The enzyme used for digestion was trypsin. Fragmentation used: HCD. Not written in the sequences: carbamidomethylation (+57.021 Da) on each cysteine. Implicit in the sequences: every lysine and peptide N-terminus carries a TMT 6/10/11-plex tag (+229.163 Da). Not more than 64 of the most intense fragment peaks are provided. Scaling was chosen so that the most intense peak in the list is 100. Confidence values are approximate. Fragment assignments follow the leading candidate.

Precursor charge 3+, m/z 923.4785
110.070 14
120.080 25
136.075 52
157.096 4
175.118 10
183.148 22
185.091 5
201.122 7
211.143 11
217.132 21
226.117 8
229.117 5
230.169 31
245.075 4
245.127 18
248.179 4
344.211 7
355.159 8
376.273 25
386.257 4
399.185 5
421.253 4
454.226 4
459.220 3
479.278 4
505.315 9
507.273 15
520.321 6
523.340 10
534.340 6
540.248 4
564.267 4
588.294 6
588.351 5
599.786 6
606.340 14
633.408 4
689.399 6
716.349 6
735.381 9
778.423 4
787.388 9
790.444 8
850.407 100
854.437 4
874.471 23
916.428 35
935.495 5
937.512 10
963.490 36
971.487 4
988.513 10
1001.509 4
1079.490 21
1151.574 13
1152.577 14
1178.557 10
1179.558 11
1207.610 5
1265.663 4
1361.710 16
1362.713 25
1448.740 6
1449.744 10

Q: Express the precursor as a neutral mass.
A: Applying (m/z − 1.00728) × 3 yields 2767.414 Da.

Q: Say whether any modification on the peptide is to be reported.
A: No, there is none to report.

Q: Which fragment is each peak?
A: {"175.12": "y1 +R", "421.25": "y3 +FV", "520.32": "y4 +V", "874.47": "y7 +PQE", "988.51": "y8 +N", "1151.57": "y9 +Y", "1361.71": "y11 +PI", "1448.74": "y12 +S", "344.21": "b1 +N", "507.27": "b2 +Y", "606.34": "b3 +V", "735.38": "b4 +E", "850.41": "b5 +D", "963.49": "b6 +I", "1207.61": "b8 +PF", "971.49": "y8-NH3", "479.28": "a2", "935.50": "a6", "157.10": "int(SP-CO)", "183.15": "int(IP-CO)", "185.09": "int(SP)", "201.12": "int(LS)", "211.14": "int(IP)", "217.13": "int(PF-CO)", "226.12": "int(PQ)", "229.12": "int(VE)", "245.08": "int(ED)", "245.13": "int(PF)", "355.16": "int(PQE)", "454.23": "int(PQEV)", "120.08": "Imm-F", "136.08": "Imm-Y", "230.17": "whole tag", "1152.58": "y9 M+1", "1362.71": "y11 M+1", "1449.74": "y12 M+1"}

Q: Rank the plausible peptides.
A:
1) NYVEDIPFLSPIYNPQEVFVR (0.99)